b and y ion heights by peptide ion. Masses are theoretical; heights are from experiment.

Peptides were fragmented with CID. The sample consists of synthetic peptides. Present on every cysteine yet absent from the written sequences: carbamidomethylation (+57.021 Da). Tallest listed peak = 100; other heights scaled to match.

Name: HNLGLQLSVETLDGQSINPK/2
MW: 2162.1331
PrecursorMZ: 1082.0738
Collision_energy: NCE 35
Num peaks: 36
358.208 7 y3
365.193 1 b3
422.215 6 b4
471.293 8 y4
535.299 5 b5
546.296 3 b10 2+
558.325 2 y5
601.307 5 y11 2+
653.362 3 b12 2+
663.357 14 b6
694.357 6 y13 2+
743.405 94 y7
750.899 6 y14 2+
776.441 28 b7
803.415 1 b15 2+
858.432 26 y8
863.473 14 b8
871.470 1 y16 2+
903.473 5 b17 2+
960.495 6 b18 2+
962.542 34 b9
971.516 31 y9
1009.021 12 b19 2+
1091.584 12 b10
1192.632 12 b11
1201.606 48 y11
1300.674 30 y12
1305.716 15 b12
1387.706 71 y13
1420.743 100 b13
1500.790 54 y14
1628.849 19 y15
1692.855 3 b16
1798.954 41 y17
1805.939 14 b17
1912.039 31 y18

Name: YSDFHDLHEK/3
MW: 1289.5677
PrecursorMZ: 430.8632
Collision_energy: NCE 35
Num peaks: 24
147.113 5 y1
207.111 2 y3 2+
251.103 20 b2
263.653 25 y4 2+
276.155 5 y2
321.166 3 y5 2+
325.632 7 b5 2+
366.130 10 b3
383.146 7 b6 2+
389.696 17 y6 2+
413.214 14 y3
439.688 1 b7 2+
463.230 54 y7 2+
508.217 9 b8 2+
520.743 100 y8 2+
526.298 8 y4
572.738 21 b9 2+
641.325 12 y5
650.257 1 b5
765.284 5 b6
778.384 2 y6
878.368 1 b7
925.453 1 y7
1015.427 1 b8

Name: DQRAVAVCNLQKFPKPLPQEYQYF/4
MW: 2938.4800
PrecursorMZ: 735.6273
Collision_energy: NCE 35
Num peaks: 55
236.119 1 b4 2+
244.093 2 b2
321.172 1 b6 2+
329.150 61 y2
370.706 2 b7 2+
400.194 2 b3
450.721 2 b8 2+
457.208 11 y3
461.910 3 b12 3+
471.231 4 b4
507.743 5 b9 2+
543.284 4 b14 3+
562.296 2 y13 3+
564.285 23 b10 2+
570.299 13 b5
585.982 11 b15 3+
618.333 5 b16 3+
620.271 14 y4
628.314 23 b11 2+
641.337 9 b6
642.677 11 y15 3+
680.691 17 y16 3+
692.362 49 b12 2+
705.359 4 y11 2+
740.405 17 b7
749.314 4 y5
765.896 47 b13 2+
767.057 12 y18 3+
790.737 7 y19 3+
814.422 7 b14 2+
823.759 7 y20 3+
828.434 100 b21 3+
847.438 6 y21 3+
877.373 5 y6
878.470 6 b15 2+
899.472 17 y22 3+
900.436 9 b8
906.970 7 y14 2+
942.158 2 y23 3+
963.512 12 y15 2+
974.425 28 y7
983.538 3 b17 2+
1014.479 4 b9
1020.533 15 y16 2+
1087.510 1 y8
1100.548 7 y17 2+
1127.563 5 b10
1160.615 1 b20 2+
1184.562 5 y9
1185.601 3 y19 2+
1255.621 8 b11
1312.657 1 y10
1383.716 1 b12
1387.708 1 b23 2+
1409.710 1 y11

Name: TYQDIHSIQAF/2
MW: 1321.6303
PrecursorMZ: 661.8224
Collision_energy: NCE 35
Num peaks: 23
237.123 100 y2
265.118 9 b2
365.182 15 y3
393.177 3 b3
408.224 2 y7 2+
423.193 1 b7 2+
465.738 8 y8 2+
478.266 2 y4
479.735 9 b8 2+
508.204 8 b4
543.764 83 b9 2+
565.298 34 y5
611.299 2 y10 2+
621.288 11 b5
702.357 19 y6
758.347 11 b6
815.441 7 y7
845.379 3 b7
930.468 18 y8
958.463 54 b8
1058.526 24 y9
1086.521 98 b9
1157.559 23 b10

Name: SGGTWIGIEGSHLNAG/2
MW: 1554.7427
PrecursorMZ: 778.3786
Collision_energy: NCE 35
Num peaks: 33
261.119 1 y3
303.130 2 b4
374.203 2 y4
449.225 1 y9 2+
489.209 11 b5
511.262 6 y5
534.278 4 y11 2+
591.781 3 b12 2+
598.294 5 y6
602.293 28 b6
627.317 4 y12 2+
648.323 4 b13 2+
655.316 27 y7
659.315 6 b7
677.841 2 y13 2+
705.344 32 b14 2+
706.352 17 y14 2+
740.863 55 b15 2+
772.399 1 b8
784.358 6 y8
897.442 11 y9
901.441 13 b9
954.464 100 y10
958.463 2 b10
1045.495 3 b11
1067.548 34 y11
1182.554 7 b12
1253.627 9 y12
1295.638 9 b13
1354.675 1 y13
1409.681 1 b14
1411.696 1 y14
1480.718 1 b15

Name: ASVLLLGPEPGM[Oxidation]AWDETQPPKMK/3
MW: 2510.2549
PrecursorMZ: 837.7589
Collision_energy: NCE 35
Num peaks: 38
258.145 1 b3
278.153 1 y2
371.229 1 b4
406.248 1 y3
415.234 1 y7 2+
484.313 4 b5
503.301 1 y4
537.268 1 y9 2+
597.397 9 b6
600.354 1 y5
630.308 1 y10 2+
654.419 7 b7
728.412 1 y6
739.344 1 y12 2+
767.855 1 y13 2+
816.381 3 y14 2+
829.460 1 y7
880.514 1 b9
880.903 1 y15 2+
929.429 54 y16 2+
957.940 100 y17 2+
958.503 100 y8
977.567 1 b10
1014.482 32 y18 2+
1034.588 1 b11
1071.024 8 y19 2+
1073.530 1 y9
1117.562 1 b21 2+
1127.566 2 y20 2+
1177.100 1 y21 2+
1183.082 1 b22 2+
1220.616 1 y22 2+
1259.609 1 y10
1330.646 1 y11
1438.740 1 b14
1553.767 1 b15
1631.756 1 y14
1783.857 1 b17

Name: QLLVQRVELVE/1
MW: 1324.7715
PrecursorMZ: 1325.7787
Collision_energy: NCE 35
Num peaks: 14
454.302 1 b4
489.255 1 y4
582.361 1 b5
588.324 1 y5
738.462 11 b6
744.425 5 y6
837.531 5 b7
872.484 3 y7
966.573 58 b8
971.552 4 y8
1079.657 31 b9
1084.636 8 y9
1178.726 100 b10
1197.720 6 y10

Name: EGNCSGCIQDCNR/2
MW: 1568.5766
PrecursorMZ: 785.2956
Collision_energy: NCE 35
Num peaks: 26
289.162 5 y2
301.114 2 b3
403.185 1 y6 2+
449.193 25 y3
461.145 3 b4
483.200 1 y7 2+
548.177 3 b5
555.227 1 y9 2+
564.219 75 y4
605.198 3 b6
635.242 14 y10 2+
692.264 100 y11 2+
692.278 100 y5
720.774 3 y12 2+
765.229 3 b7
805.362 35 y6
878.313 6 b8
965.393 19 y7
1006.372 11 b9
1022.414 44 y8
1109.446 30 y9
1121.399 9 b10
1269.477 5 y10
1281.429 1 b11
1383.520 1 y11
1395.472 2 b12

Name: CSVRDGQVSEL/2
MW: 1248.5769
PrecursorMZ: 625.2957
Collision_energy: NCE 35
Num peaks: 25
248.070 2 b2
261.145 6 y2
338.148 1 b6 2+
347.138 4 b3
348.177 26 y3
402.177 8 b7 2+
447.245 14 y4
451.711 33 b8 2+
495.227 19 b9 2+
501.764 5 y9 2+
503.239 11 b4
545.280 1 y10 2+
559.748 88 b10 2+
575.304 3 y5
618.266 5 b5
632.325 1 y6
675.288 4 b6
747.352 4 y7
803.346 38 b7
902.415 100 b8
903.453 38 y8
989.447 35 b9
1002.521 9 y9
1089.553 1 y10
1118.490 4 b10

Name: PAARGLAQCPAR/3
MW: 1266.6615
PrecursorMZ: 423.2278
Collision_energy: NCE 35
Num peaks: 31
169.097 8 b2
172.108 6 y3 2+
175.119 8 y1
198.621 2 b4 2+
227.132 1 b5 2+
240.134 1 b3
246.156 4 y2
252.123 6 y4 2+
283.674 9 b6 2+
316.153 5 y5 2+
319.193 18 b7 2+
343.209 93 y3
351.671 4 y6 2+
383.222 46 b8 2+
396.235 6 b4
436.724 1 y8 2+
453.257 1 b5
463.237 27 b9 2+
503.239 67 y4
511.764 2 b10 2+
514.775 3 y9 2+
547.282 3 b11 2+
550.293 97 y10 2+
566.341 14 b6
585.812 100 y11 2+
631.298 15 y5
637.378 27 b7
702.335 5 y6
765.437 15 b8
872.441 1 y8
925.467 2 b9

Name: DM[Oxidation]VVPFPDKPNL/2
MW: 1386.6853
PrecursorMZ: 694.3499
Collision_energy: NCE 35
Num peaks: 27
246.145 1 y2
263.070 10 b2
342.190 1 y6 2+
343.198 2 y3
362.138 27 b3
461.206 37 b4
464.250 1 y8 2+
471.293 2 y4
513.785 1 y9 2+
523.255 1 b9 2+
558.259 1 b5
563.319 1 y10 2+
571.781 1 b10 2+
586.320 1 y5
628.803 4 b11 2+
636.836 1 y11 2+
683.372 15 y6
705.328 6 b6
802.380 1 b7
830.441 1 y7
917.407 1 b8
927.493 100 y8
1026.562 5 y9
1045.502 3 b9
1125.630 2 y10
1142.555 1 b10
1256.598 1 b11

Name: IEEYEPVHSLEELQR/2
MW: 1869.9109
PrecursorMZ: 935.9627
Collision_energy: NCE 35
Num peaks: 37
303.178 1 y2
372.177 3 b3
416.262 5 y3
499.235 1 b8 2+
506.265 4 y8 2+
535.240 3 b4
545.304 9 y4
555.799 1 y9 2+
599.293 1 b10 2+
604.325 15 y10 2+
663.814 1 b11 2+
664.282 5 b5
668.846 2 y11 2+
674.347 8 y5
728.336 1 b12 2+
750.378 15 y12 2+
761.335 2 b6
784.878 1 b13 2+
787.431 10 y6
814.899 27 y13 2+
848.907 1 b14 2+
860.404 5 b7
874.463 32 y7
879.421 7 y14 2+
997.463 14 b8
1011.522 30 y8
1084.495 5 b9
1110.590 4 y9
1197.579 3 b10
1207.643 100 y10
1326.621 7 b11
1336.686 11 y11
1455.664 5 b12
1499.749 3 y12
1568.748 2 b13
1628.792 2 y13
1696.807 3 b14